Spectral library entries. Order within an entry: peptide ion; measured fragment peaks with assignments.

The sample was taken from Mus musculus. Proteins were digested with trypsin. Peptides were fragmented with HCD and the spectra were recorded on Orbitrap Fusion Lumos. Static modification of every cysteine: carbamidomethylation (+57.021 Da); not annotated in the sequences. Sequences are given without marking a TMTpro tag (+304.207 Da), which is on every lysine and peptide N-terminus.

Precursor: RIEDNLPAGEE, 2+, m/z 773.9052
(1017.602,100) "a6";(509.305,58)
(502.215,56) "y5";(1045.596,52) "b6"
(466.760,51) "b5^2";(932.514,46) "b5"
(523.303,45) "b6^2";(571.829,42) "b7^2"
(818.471,39) "b4";(409.738,39)
(355.161,35) "int. PAGE";(1389.680,34)
(607.347,33) "b8^2";(635.859,26) "b9^2"
(178.256,24);(700.380,23) "b10^2"
(564.943,20);(915.492,19) "b5-17"
(226.119,19) "int. PAG";(169.097,18) "int. PA"
(259.092,17) "y2-18";(148.060,15) "y1"
(178.266,14);(1028.568,14) "b6-17"
(1213.684,14) "b8";(686.382,13)
(596.913,13);(1185.688,12) "a8"
(141.102,12) "int. PA-28";(187.071,11) "int. GE"
(230.170,11);(703.440,10) "b3"
(548.373,10);(1270.702,10) "b9"
(549.833,10);(387.896,10)
(1372.654,9);(327.166,9)
(662.346,8);(1388.677,8)
(451.322,8);(210.025,8)
(709.386,8);(765.394,8) "p-17^2"
(661.346,8);(1386.667,8)
(593.351,7);(1418.664,7)
(159.076,7) "int. GE-28";(801.442,7) "b4-17"
(241.081,7);(458.246,7) "b5-17^2"
(563.317,6) "b7-17^2";(258.108,6) "int. AGE"
(645.426,6);(405.161,5) "y4"
(855.429,5);(484.204,5) "y5-18"
(373.745,5);(444.288,5)
(231.161,5);(558.454,5)
(190.174,4);(183.980,4)
Confidence in the match: 99%